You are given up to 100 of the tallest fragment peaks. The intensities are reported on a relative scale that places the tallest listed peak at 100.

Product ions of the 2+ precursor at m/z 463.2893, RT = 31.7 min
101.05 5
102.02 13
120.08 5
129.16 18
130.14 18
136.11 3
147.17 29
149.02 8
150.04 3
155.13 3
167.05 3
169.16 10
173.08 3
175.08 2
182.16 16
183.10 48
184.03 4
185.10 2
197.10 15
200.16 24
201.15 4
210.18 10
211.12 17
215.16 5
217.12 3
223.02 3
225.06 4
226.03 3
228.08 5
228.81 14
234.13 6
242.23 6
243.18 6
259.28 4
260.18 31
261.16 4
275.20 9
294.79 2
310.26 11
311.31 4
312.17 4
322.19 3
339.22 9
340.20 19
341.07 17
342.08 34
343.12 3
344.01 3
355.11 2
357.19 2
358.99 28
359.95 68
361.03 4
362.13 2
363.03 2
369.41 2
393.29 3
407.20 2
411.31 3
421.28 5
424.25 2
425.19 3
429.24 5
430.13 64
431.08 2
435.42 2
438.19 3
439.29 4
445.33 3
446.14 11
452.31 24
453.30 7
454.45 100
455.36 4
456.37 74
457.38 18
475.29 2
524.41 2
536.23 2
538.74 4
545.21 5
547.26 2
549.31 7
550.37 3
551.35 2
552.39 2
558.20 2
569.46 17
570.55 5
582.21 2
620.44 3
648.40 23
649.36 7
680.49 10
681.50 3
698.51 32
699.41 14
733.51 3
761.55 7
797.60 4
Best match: QVELPVLK
Certainty: 99%
Modified residues: none
Formula: C43H76N10O12
Mass error: -0.4 ppm
Intensity explained: 48%
Taxon: Ruminiclostridium cellulolyticum
Order not fixed by the main ion series: P5-V6
Assignments:
a1 101.05
y1-H2O 129.16
y1 147.17
a2 200.16
b2-H2O 210.18
b2-NH3 211.12
y4 2+ 228.81
y2-H2O 242.23
y2 260.18
b3-H2O 339.22
b3-NH3 340.20
b3 357.19
b4-H2O 452.31
precursor-H2O 2+ 454.45
y4 456.37
y4 isotope 457.38
b5-H2O 549.31
y5 569.46
y5 isotope 570.55
b6-H2O 648.40
y6-H2O 680.49
y6 698.51
y6 isotope 699.41
b7-H2O 761.55
y7 797.60

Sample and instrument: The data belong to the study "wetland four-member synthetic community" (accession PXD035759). Experimental condition: organism: Ruminiclostridium cellulolyticum + Desulfovibrio vulgaris + Methanospirillum hungatei + Methanosaeta concilii; strain: H10 + Hildenborough + JF-1 + GP6; material: cells (quad-culture cell pellet); medium: modified VM medium with 10 g/L cellulose. Proteins were proteolysed with trypsin. Mass spectrometer: LTQ Orbitrap Elite. Fragmentation method: HCD. The fragment scans are low resolution (about ±0.5 m/z).